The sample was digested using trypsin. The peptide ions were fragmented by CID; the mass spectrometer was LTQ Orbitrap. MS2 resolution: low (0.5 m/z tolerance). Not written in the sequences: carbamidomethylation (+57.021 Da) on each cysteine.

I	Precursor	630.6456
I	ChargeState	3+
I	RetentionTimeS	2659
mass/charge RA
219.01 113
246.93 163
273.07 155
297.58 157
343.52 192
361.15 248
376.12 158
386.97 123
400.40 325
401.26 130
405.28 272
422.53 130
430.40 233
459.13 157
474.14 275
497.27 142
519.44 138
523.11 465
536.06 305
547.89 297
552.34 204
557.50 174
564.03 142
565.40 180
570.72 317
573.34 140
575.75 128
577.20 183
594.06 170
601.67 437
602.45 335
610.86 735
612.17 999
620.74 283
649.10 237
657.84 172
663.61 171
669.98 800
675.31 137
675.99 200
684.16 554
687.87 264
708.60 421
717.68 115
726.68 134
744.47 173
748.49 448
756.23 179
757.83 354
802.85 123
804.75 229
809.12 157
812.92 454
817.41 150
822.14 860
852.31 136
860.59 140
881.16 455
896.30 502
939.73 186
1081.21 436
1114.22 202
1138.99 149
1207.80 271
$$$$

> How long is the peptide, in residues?
Peptide length = 17 residues.

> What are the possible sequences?
FVEFFGPGLSSM(+15.99)TLADR (99%)

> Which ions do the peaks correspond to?
a2 at 219.01, b2 at 246.93, y2-NH3 at 273.07, y3 at 361.15, b3 at 376.12, y7^2+ at 405.28, y4 at 474.14, b4 at 523.11, y11-H2O^2+ at 573.34, b11-H2O^2+ at 575.75, y12^2+ at 610.86, b5 at 669.98, y13^2+ at 684.16, b13^2+ at 708.60, b14-H2O^2+ at 756.23, y14^2+ at 757.83, y7 at 809.12, y15^2+ at 822.14, b8 at 881.16, y8 at 896.30, b10 at 1081.21

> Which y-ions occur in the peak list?
y3, y4, y7, y8, y12, y13, y14 and y15.

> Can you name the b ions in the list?
b2, b3, b4, b5, b8, b10 and b13.

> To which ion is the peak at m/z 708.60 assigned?
The peak at m/z 708.60 is the ion b13^2+, which here means the first 13 residues (FVEFFGPGLSSMT), charge 2+.

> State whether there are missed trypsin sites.
None present.